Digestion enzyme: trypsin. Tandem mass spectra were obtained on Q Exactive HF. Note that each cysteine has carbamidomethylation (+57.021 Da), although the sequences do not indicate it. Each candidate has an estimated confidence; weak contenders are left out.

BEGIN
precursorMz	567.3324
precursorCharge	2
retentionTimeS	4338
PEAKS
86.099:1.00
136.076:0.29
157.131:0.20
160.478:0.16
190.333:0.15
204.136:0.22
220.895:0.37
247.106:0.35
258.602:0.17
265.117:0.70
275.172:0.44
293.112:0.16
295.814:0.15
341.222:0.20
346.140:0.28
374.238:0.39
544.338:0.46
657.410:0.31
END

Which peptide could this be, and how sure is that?
EYALIAVVAGK, probability 99%

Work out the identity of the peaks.
Imm-L/I at 86.099, Imm-Y at 136.076, y2 at 204.136, a2 at 265.117, y3 at 275.172, b2 at 293.112, b3-H2O at 346.140, y4 at 374.238, y6 at 544.338

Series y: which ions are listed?
y2, y3, y4 and y6.